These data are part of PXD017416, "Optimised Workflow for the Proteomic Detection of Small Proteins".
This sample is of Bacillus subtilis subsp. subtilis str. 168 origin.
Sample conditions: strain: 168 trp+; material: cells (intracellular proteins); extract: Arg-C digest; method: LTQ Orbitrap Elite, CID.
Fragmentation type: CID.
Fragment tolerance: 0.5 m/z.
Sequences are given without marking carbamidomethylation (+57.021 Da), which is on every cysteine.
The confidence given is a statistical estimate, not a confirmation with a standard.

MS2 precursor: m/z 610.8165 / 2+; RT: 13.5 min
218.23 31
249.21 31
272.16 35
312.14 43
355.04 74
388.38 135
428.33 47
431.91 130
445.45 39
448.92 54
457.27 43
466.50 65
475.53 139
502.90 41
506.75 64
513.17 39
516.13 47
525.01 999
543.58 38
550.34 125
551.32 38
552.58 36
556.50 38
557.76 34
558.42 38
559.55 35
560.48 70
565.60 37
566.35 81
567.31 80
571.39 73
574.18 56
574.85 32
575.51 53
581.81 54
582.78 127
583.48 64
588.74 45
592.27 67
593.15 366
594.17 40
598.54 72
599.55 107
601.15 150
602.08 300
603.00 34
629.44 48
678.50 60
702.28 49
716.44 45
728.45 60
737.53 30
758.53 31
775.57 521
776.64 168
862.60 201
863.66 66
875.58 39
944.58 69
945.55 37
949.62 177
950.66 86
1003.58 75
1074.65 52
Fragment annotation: y2+ 218.23, y5+ 550.34, y6+ 678.50, y7+ 775.57, y7++ 388.38, y8+ 862.60, y8++ 431.91, y9+ 949.62, y9++ 475.53, y10++ 525.01, y11++ 582.78, b3+ 272.16, b8+ 728.45, b9+ 875.58, b10+ 1003.58, b11+ 1074.65, y7-NH3+ 758.53, b5-H2O+ 428.33, prec-H2O++ 602.08, y5+ isotope 551.32, y7+ isotope 776.64, y8+ isotope 863.66, y9+ isotope 950.66
Leading candidate: GDVSSPKGFQAK
How sure: secure
Formula: C53H85N15O18; Precursor error: -1.0 ppm; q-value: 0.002; Source protein: Arginine biosynthesis bifunctional protein ArgJ (argJ, P36843); Protein positions: 14-25; Species: Bacillus subtilis; Measured neutral mass: 1219.618 Da; Cleavage: one end was not made by the enzyme; Order not fixed by the main ion series: none